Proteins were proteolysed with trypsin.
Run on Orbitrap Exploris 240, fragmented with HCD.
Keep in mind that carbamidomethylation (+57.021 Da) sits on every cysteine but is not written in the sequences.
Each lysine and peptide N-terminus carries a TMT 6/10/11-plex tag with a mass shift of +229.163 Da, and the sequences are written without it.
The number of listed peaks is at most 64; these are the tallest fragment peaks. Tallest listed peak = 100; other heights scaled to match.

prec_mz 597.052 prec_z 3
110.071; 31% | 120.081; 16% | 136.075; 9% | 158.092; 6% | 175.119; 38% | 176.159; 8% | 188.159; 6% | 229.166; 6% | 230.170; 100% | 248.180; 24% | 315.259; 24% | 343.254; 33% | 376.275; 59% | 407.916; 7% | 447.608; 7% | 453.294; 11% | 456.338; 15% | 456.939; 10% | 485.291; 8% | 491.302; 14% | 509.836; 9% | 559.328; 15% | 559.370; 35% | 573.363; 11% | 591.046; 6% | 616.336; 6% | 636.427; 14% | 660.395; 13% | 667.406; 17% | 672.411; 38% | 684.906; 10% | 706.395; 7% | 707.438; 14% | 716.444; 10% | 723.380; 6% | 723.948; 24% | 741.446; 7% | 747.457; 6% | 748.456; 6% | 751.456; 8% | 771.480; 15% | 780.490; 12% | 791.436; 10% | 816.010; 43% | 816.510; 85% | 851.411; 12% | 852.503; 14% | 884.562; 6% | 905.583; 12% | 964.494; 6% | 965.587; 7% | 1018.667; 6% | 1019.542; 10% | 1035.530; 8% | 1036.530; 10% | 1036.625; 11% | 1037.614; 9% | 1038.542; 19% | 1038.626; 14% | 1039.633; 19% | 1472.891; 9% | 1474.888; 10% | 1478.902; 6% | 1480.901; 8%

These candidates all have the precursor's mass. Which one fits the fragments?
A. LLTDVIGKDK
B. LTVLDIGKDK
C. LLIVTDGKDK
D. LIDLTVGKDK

Candidate A, LLTDVIGKDK. Per candidate, the matched b and y ions number 15 for A, 11 for B, 10 for C and 10 for D.

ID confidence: confident, 99%
Interpreted peaks: intact tag 230.170, a1 315.259, b1 343.254, y1 376.275, y4 2+ 453.294, b2 456.338, y2 491.302, y5 2+ 509.836, y6 2+ 559.370, parent-H2O 3+ 591.046, y8 2+ 667.406, b4 672.411, b9 2+ 707.438, y9 2+ 723.948, b5 771.480, b6 884.562, y4 905.583, y5 1018.667